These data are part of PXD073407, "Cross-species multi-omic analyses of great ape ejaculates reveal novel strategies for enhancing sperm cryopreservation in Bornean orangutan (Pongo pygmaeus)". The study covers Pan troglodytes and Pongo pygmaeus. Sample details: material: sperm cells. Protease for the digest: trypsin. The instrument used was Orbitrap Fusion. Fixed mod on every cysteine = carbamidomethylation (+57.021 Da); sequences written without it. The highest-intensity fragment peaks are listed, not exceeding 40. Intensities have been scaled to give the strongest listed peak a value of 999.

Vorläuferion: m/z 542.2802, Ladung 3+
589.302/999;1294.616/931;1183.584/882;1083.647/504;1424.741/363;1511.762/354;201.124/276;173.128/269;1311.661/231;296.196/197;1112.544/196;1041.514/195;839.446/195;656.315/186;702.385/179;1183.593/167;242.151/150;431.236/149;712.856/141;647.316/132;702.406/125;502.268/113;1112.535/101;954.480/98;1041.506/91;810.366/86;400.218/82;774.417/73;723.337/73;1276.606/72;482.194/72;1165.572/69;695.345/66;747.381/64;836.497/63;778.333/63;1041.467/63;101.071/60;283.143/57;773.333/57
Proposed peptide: LSIQAASDHISAGAQR (confidence 99%)
Mass error: -8.7 ppm; Explained intensity: 78%; Cleavages seen: 12 of 15; Precursor neutral mass: 1623.819 Da; Specificity: one end was not made by the enzyme; Order not fixed by the main ion series: G13-R16
Peak labels: {"431.236": "y4", "502.268": "y5", "589.302": "y6", "702.385": "y7", "839.446": "y8", "954.480": "y9", "1041.506": "y10", "1112.544": "y11", "1183.584": "y12", "1311.661": "y13", "656.315": "y13^2+", "1424.741": "y14", "712.856": "y14^2+", "1511.762": "y15", "201.124": "b2", "1165.572": "y12-H2O", "1294.616": "y13-NH3", "647.316": "y13-H2O^2+", "747.381": "y15-H2O^2+", "296.196": "b3-H2O", "173.128": "a2", "242.151": "internal-IQ", "400.218": "internal-SIQA", "101.071": "imm Q"}